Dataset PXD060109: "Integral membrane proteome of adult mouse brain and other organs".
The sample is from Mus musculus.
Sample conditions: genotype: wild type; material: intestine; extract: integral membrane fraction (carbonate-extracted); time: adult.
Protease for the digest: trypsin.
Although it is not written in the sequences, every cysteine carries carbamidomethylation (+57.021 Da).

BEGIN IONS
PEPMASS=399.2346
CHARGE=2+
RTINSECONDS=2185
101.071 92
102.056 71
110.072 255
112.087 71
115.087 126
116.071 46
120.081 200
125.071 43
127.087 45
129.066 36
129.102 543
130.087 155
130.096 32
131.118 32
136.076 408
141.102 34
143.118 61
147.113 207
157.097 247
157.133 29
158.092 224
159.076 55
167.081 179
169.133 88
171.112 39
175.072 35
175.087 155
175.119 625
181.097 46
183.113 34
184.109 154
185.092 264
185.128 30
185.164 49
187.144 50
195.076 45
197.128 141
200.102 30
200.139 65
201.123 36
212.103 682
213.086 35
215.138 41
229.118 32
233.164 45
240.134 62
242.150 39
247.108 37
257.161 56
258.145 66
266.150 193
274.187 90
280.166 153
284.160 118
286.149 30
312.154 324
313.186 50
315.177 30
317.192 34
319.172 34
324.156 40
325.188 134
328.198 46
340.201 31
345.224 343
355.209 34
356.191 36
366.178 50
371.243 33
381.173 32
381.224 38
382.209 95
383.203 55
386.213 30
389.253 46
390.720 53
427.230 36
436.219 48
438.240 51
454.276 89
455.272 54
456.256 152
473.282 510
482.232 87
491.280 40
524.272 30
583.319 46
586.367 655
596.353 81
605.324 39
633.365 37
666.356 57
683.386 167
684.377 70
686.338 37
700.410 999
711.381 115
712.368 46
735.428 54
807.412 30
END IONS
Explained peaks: 101.071 immonium Q; 112.087 immonium R-NH3; 143.118 internal AV-CO; 158.092 y1-NH3; 171.112 internal AV; 175.119 y1; 184.109 a2; 195.076 b2-NH3; 200.102 internal QA; 212.103 b2; 242.150 internal IQ; 257.161 y2-NH3; 274.187 y2; 313.186 internal IQA; 325.188 b3; 328.198 y3-NH3; 345.224 y3; 356.191 internal NIQ; 390.720 precursor-NH3²⁺; 427.230 internal NIQA; 436.219 b4-NH3; 455.272 y4-H2O; 456.256 y4-NH3; 473.282 y4; 586.367 y5; 683.386 y6-NH3; 700.410 y6
Peptide candidates:
#1 PNIQAVR (very high)
Molecular formula: C34H60N12O10
Precursor mass error: -1.1 ppm
Matched intensity: 46%
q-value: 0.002
Species: Mus musculus
Cleavage: one end was not made by the enzyme
Residues whose order the peaks leave open: none